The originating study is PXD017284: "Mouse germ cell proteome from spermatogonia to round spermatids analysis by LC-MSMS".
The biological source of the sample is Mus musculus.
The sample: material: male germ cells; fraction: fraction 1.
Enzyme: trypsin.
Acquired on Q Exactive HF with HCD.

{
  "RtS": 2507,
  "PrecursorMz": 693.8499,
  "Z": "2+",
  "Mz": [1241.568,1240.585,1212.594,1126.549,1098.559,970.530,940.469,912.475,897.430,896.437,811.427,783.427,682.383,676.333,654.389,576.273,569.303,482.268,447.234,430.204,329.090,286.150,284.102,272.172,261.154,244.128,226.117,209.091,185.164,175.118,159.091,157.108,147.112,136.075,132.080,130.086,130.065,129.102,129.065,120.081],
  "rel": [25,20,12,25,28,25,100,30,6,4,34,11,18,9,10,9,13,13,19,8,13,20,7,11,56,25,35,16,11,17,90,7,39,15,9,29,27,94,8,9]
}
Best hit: REPVSLEEWNK (near certain)
Elemental formula: C61H95N17O20 | Monoisotopic mass: 1385.6939 Da | Error: -6.3 ppm | Intensity explained: 73% | Protein: TBC1 domain family member 15 (Tbc1d15, Q9CXF4) | Organism: Mus musculus | Stretches of unproven order: R1-E2, P3-V4
Interpreted peaks: 940.469 is b8, 129.102 is y1-H2O, 159.091 is Imm-W, 261.154 is y2, 147.112 is y1, 811.427 is b7, 912.475 is a8, 130.086 is y1-NH3, 1098.559 is a9, 244.128 is y2-NH3, 1126.549 is b9, 286.150 is b2, 1240.585 is b10, 447.234 is y3, 682.383 is b6, 569.303 is b5, 482.268 is b4, 1212.594 is y10-H2O, 783.427 is a7, 654.389 is a6, 576.273 is y4, 430.204 is y3-NH3